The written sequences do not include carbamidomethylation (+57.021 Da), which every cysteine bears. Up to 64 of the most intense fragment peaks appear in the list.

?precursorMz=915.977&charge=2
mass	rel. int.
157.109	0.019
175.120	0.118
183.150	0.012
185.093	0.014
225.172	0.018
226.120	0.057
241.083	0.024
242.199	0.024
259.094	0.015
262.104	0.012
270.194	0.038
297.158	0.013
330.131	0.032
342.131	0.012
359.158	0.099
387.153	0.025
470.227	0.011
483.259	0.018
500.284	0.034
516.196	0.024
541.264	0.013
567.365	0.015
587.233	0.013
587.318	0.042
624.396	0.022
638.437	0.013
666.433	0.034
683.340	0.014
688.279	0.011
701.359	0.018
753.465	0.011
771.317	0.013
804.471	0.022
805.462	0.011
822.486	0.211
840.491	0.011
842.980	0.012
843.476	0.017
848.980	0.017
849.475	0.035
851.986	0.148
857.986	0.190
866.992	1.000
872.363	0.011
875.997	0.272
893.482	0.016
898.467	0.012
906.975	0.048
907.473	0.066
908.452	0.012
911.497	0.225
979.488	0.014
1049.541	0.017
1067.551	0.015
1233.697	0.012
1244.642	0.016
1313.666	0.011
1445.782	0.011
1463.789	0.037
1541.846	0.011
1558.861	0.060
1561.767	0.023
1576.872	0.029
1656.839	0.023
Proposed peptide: RIPSIVSS[Phospho]PLNSPLDR
Match confidence: 0.98
Not ruled out: nothing close
Formula: C76H132N23O27P
Calculated monoisotopic mass: 1829.9401 Da
Bonds covered: 9 of 15
Precursor neutral mass: 1829.939 Da
Identified fragments:
p-H3PO4 2+	866.99
y8	911.50
b8-H3PO4	822.49
y1	175.12
p-NH3 2+	907.47
b15-H3PO4	1558.86
p-H2O 2+	906.98
y5	587.32
b2	270.19
y14-H3PO4	1463.79
b6	666.43
y4	500.28
y15-H3PO4	1576.87
a2	242.20
b15	1656.84
y14	1561.77
y1-H2O	157.11
y6	701.36
y4-NH3	483.26
b11	1244.64
y8-H2O	893.48
b5	567.37
y10-H3PO4	1067.55
internal PS	185.09
a6	638.44
b12-H3PO4	1233.70
b7	753.47
b12-H2O	1313.67

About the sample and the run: The study covers Saccharomyces cerevisiae and Homo sapiens. Recorded for this sample: extract: phosphopeptides (Fe(III)-IMAC enrichment). The spectra were recorded on Orbitrap Fusion Lumos.